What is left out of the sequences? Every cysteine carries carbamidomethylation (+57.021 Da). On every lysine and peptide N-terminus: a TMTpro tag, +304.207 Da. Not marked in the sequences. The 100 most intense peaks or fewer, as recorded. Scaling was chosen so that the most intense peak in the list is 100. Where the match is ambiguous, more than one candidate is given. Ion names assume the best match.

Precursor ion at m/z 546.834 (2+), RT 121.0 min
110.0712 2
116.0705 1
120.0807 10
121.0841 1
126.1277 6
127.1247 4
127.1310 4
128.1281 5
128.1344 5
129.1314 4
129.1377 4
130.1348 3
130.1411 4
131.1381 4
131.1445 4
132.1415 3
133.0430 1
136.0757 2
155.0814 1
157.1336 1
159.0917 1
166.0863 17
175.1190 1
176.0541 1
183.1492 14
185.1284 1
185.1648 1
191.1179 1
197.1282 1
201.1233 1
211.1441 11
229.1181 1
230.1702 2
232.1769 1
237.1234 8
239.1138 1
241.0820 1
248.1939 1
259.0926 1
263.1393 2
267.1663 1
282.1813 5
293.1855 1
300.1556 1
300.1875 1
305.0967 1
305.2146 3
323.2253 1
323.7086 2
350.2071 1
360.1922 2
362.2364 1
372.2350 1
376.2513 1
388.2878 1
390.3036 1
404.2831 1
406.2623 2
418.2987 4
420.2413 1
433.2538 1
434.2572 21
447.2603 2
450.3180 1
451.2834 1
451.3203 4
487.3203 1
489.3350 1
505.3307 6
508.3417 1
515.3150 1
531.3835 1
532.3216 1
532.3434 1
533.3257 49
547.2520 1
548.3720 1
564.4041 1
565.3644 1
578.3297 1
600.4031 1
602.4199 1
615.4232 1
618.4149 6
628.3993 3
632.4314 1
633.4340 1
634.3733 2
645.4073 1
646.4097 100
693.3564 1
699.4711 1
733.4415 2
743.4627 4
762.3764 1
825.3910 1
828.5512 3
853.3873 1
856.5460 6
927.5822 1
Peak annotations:
| m/z | ion |
|---|---|
| 120.08 | imm(F) |
| 121.08 | imm(F) iso1 |
| 126.13 | tag reporter |
| 127.12 | tag reporter |
| 127.13 | tag reporter |
| 128.13 | tag reporter |
| 128.13 | tag reporter |
| 129.13 | tag reporter |
| 129.14 | tag reporter |
| 130.13 | tag reporter |
| 130.14 | tag reporter |
| 131.14 | tag reporter |
| 131.14 | tag reporter |
| 132.14 | tag reporter |
| 157.13 | internal LA-CO |
| 166.09 | y1 |
| 183.15 | internal LP-CO |
| 185.13 | internal LA |
| 211.14 | internal LP |
| 237.12 | y2 |
| 282.18 | internal PLA |
| 305.21 | tag ion |
| 350.21 | y3 |
| 406.26 | a1 |
| 434.26 | b1 |
| 447.26 | y4 |
| 505.33 | a2 |
| 515.32 | b2-H2O |
| 533.33 | b2 |
| 618.41 | a3 |
| 628.40 | b3-H2O |
| 646.41 | b3 |
| 743.46 | b4 |
| 828.55 | a5 |
| 856.55 | b5 |
| 927.58 | b6 |
Suggested sequence: EVLPLAF [0.99]
Calculated mass: 1091.6551 Da
Explained intensity: 86%
Cleavages seen: 6 of 6
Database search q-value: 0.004
From protein: Proteasome adapter and scaffold protein ECM29 (Ecpas, Q6PDI5)
Protein's organism: Mus musculus
Termini: one end was not made by the enzyme
Residues whose order the peaks leave open: none

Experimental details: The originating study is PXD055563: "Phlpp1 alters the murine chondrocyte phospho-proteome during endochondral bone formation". The sample was prepared from Mus musculus. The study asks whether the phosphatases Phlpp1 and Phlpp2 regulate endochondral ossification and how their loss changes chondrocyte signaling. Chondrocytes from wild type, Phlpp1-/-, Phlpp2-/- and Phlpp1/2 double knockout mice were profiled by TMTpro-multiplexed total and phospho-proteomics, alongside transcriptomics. Experimental condition: material: chondrocytes; extract: total protein (unenriched); fraction: 07. The peptides result from digestion with trypsin. Acquisition was done on Orbitrap Fusion Lumos.